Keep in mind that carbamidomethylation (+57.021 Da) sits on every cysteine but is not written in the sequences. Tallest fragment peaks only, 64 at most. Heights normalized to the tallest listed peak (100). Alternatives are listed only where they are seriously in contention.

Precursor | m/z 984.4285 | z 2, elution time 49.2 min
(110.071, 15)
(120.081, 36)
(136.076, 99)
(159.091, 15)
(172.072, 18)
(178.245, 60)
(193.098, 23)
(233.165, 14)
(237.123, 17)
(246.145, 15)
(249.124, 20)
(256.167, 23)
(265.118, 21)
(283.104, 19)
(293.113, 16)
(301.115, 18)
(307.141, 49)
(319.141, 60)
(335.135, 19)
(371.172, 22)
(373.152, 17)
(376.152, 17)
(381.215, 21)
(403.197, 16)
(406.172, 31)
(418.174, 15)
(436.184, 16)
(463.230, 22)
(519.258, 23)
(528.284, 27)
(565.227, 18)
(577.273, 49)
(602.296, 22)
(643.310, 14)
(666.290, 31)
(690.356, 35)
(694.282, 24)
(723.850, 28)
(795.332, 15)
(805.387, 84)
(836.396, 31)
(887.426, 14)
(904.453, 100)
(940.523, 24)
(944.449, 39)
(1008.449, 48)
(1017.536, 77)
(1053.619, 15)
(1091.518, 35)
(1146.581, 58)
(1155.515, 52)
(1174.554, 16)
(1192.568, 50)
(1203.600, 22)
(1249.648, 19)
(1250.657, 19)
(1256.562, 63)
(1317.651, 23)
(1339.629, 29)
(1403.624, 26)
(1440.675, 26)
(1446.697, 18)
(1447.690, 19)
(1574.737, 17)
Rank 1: GGGYETFTFGDGLM[Oxidation]LSHY
Confidence: very high
Share of listed intensity explained: 45%; Observed mass: 1966.842 Da; Peptide ends: one end was not made by the enzyme
Fragment matches:
| m/z | ion |
|---|---|
| 110.07 | imm(H) |
| 120.08 | imm(F) |
| 136.08 | imm(Y) |
| 172.07 | b3 |
| 307.14 | a4 |
| 319.14 | y2 |
| 335.14 | b4 |
| 406.17 | y3 |
| 519.26 | y4 |
| 565.23 | b6 |
| 602.30 | y5-64 |
| 666.29 | y5 |
| 694.28 | b7-18 |
| 795.33 | b8-18 |
| 836.40 | y7 |
| 887.43 | y8-64 |
| 944.45 | y9-64 |
| 1008.45 | y9 |
| 1091.52 | y10-64 |
| 1155.52 | y10 |
| 1192.57 | y11-64 |
| 1256.56 | y11 |
| 1339.63 | y12-64 |
| 1403.62 | y12 |
| 1440.68 | y13-64 |

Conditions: Sample organism: Prevotella intermedia ATCC 25611 = DSM 20706. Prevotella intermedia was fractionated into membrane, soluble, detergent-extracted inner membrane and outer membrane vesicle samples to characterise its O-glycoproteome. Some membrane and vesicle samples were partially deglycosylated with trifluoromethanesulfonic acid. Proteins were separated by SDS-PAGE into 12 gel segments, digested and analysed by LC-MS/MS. Recorded for this sample: strain: ATCC 25611. The sample was digested using trypsin. Instrument: Orbitrap Fusion Lumos.